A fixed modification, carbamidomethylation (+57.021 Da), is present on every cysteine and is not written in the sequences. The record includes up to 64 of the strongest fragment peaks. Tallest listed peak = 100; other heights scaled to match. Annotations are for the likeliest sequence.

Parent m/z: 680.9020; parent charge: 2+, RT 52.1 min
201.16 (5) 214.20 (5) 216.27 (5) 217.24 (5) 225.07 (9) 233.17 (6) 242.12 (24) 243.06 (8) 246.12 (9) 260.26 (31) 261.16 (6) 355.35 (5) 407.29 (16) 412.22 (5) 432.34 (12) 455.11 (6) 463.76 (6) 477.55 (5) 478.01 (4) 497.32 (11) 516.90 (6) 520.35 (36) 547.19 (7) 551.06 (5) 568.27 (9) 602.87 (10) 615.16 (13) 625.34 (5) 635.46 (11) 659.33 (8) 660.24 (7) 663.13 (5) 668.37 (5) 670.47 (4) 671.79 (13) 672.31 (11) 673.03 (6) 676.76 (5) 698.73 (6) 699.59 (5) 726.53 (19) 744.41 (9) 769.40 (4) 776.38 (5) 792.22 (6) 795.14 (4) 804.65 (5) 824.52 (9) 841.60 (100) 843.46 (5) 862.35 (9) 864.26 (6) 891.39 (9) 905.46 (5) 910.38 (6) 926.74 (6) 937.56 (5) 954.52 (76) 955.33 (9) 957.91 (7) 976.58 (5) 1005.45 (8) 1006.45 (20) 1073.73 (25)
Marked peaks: {"y(2)": 260.26, "y(3)": 407.29, "y(4)": 520.35, "y(5)": 635.46, "y(11) 2+": 602.87, "b(4)": 497.32, "b(5)": 568.27, "b(6)": 625.34, "b(7)": 726.53, "b(8)": 841.60, "b(9)": 954.52, "y(2)-H2O": 242.12, "y(7)-NH3": 776.38, "b(8)-NH3": 824.52, "b(9)-NH3": 937.56, "p-H2O 2+": 671.79, "b(9) iso1": 955.33}
Likeliest peptide: RQIVAGTN[Deamidated]LFIK
Confidence: confident, 99%
Modified residues: deamidation on N8
Elemental formula: C62H105N17O17
Cleavages seen: 8 of 11
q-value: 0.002
From protein: Cystatin-B (Cstb, Q62426)
Organism: Mus musculus
Observed mass: 1359.789 Da
Order taken from the database: Q2-V4, I11-K12

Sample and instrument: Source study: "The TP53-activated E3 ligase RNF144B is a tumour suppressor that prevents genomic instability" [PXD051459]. This one is from Mus musculus. The study asks which proteins the TP53 target E3 ubiquitin ligase RNF144B controls during suppression of transformation. Oncogene-expressing (E1A and HRas G12V) mouse embryonic fibroblasts carrying a control shRNA against Renilla luciferase or an shRNA against Rnf144b were compared by label-free steady-state proteomics in three biological replicates each. Sample conditions: material: oncogene-expressing (E1A, HRas G12V) mouse embryonic fibroblasts; genotype: Rnf144b knockdown (shRNA); medium: DMEM with 10% FBS. Protease used: trypsin. The measurements used Orbitrap Eclipse as the mass spectrometer and HCD for fragmentation. Low-resolution MS/MS; allow 0.5 m/z on fragment masses.